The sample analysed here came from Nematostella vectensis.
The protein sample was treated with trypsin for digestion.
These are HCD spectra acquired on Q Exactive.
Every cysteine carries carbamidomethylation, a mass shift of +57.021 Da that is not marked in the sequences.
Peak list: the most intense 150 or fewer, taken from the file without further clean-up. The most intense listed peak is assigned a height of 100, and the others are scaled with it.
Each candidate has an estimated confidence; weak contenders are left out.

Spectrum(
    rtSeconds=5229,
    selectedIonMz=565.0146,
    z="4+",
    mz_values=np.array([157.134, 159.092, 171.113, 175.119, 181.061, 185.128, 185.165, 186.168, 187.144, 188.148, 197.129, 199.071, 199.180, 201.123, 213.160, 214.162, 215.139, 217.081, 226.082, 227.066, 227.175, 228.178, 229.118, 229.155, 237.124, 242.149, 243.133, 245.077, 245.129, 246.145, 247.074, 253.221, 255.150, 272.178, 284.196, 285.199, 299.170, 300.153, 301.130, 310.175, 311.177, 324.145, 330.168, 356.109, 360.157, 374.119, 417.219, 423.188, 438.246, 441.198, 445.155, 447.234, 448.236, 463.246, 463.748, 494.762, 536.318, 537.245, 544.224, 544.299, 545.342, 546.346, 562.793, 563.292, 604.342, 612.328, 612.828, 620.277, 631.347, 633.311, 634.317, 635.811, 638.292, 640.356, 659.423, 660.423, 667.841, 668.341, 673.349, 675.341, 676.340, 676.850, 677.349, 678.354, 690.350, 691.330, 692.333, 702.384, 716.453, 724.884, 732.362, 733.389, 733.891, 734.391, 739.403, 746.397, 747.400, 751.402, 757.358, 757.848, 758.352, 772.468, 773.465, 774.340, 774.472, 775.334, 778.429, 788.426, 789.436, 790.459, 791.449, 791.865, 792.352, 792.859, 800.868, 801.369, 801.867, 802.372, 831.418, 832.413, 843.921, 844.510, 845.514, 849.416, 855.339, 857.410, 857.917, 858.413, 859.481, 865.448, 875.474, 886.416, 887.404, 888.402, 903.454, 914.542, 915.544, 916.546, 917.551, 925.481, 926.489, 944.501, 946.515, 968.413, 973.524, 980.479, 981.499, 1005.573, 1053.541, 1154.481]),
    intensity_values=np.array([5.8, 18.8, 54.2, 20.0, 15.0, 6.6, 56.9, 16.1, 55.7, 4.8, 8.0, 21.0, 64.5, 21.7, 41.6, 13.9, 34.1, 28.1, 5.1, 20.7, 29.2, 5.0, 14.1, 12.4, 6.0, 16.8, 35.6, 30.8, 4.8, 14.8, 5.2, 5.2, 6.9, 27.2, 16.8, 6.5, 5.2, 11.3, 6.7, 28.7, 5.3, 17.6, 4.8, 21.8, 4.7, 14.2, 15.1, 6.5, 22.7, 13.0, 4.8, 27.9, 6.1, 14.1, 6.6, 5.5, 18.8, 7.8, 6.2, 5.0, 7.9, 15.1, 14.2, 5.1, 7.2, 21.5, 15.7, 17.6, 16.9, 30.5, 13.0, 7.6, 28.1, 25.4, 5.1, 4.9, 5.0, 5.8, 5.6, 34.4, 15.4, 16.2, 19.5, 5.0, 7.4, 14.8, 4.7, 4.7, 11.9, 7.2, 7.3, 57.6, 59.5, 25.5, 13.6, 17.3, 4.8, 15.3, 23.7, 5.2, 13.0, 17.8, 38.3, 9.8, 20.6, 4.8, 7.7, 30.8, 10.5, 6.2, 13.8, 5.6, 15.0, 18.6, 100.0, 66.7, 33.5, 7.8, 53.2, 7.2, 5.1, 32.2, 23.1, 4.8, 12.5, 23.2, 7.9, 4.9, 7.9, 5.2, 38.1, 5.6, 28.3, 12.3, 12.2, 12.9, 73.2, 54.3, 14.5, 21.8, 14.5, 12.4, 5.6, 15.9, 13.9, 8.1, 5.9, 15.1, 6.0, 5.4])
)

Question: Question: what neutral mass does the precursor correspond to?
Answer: Applying (m/z − 1.00728) × 4 yields 2256.029 Da.

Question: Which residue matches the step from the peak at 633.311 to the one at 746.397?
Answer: Observed difference: 113.086. Matching residue: leucine or isoleucine (L/I). Residue mass: 113.084.

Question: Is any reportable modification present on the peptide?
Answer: No, there is none to report.

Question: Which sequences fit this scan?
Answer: AVEDEISNECHNLLWHYK
How sure: near certain

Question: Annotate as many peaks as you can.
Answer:
159.092,imm. W
171.113,b2
300.153,b3
310.175,y2
311.177,y2 isotope
447.234,y3
448.236,y3 isotope
544.224,b5
633.311,y4
634.317,y4 isotope
635.811,y9^2
691.330,y10-18^2
746.397,y5
747.400,y5 isotope
757.358,y11^2
791.865,y12-18^2
792.352,y12-17^2
792.859,y12-17^2 isotope
800.868,y12^2
801.369,y12^2 isotope
801.867,y12^2 2nd isotope
802.372,y12^2 3rd isotope
857.410,y13^2
857.917,y13^2 isotope
858.413,y13^2 2nd isotope
859.481,y6
973.524,y7

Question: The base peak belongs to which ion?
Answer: m/z: 800.868 | Ion: y12^2 | Description: the last 12 residues (SNECHNLLWHYK), charge 2+

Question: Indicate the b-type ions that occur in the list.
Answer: b2, b3 and b5.